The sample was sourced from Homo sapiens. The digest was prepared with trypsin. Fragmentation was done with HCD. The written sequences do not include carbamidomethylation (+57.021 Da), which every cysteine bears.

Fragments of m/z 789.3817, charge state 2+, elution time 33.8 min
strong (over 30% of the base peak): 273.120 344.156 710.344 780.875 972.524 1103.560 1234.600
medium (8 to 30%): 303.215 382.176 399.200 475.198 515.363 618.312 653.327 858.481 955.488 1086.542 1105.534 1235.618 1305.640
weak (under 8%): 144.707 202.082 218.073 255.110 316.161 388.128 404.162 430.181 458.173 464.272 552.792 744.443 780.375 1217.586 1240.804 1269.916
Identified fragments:
303.215,y2 +RK
515.363,y4 +LV
744.443,y6 +ND
858.481,y7 +N
972.524,y8 +N
1103.560,y9 +M
1234.600,y10 +M
1305.640,y11 +A
653.327,y11++
710.344,y12++ +N
273.120,b3 +ASN
344.156,b4 +A
475.198,b5 +M
955.488,y8-NH3
1086.542,y9-NH3
1217.586,y10-NH3
255.110,b3-H2O
458.173,b5-NH3
316.161,a4
780.375,precursor-H2O++
780.875,precursor-NH3++
202.082,int SN
404.162,int SNAM
Match: ASNAMMNNNDLVRK
Conf.: confident
PTMs: none | Elemental formula: C62H108N22O22S2 | Calculated mass: 1576.7450 Da | Precursor error: +2.4 ppm | Matched intensity: 82% | Backbone bonds with an ion: 9 of 13 | Species: Homo sapiens | Precursor neutral mass: 1576.749 Da | Stretches of unproven order: A1-S2, N9-D10, L11-V12, R13-K14